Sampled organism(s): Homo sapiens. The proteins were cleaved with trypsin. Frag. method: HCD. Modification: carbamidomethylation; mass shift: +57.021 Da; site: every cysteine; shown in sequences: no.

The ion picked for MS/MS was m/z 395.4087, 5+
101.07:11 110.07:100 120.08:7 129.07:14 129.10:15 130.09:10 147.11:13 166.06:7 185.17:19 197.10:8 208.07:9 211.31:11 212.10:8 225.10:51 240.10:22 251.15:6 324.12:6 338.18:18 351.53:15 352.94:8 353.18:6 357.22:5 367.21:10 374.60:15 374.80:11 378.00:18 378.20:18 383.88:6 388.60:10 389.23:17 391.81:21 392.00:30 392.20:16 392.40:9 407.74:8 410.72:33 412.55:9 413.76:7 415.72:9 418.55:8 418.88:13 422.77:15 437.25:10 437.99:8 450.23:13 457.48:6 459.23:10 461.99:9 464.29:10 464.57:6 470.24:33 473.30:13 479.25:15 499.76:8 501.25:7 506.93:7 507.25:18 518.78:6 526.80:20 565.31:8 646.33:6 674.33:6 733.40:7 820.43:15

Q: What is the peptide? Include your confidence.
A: SHLVQHQSVHSGERPFK
Confidence: confident, 99%
Runners-up: none

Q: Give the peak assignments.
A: 147.11: y1 | 733.40: y6 | 367.21: y6^2 | 820.43: y7 | 410.72: y7^2 | 479.25: y8^2 | 470.24: y12^3 | 378.00: y16^5 | 225.10: b2 | 338.18: b3 | 437.25: b4 | 565.31: b5 | 415.72: b7^2 | 459.23: b8^2 | 129.10: y1-18 | 130.09: y1-17 | 450.23: b8-18^2 | 499.76: b9-18^2 | 197.10: a2 | 391.81: precursor-18^5 | 392.00: precursor-17^5 | 251.15: internal-HL | 101.07: Imm-Q | 110.07: Imm-H | 120.08: Imm-F | 378.20: y16^5 13C | 392.20: precursor-17^5 13C | 392.40: precursor-17^5 13C2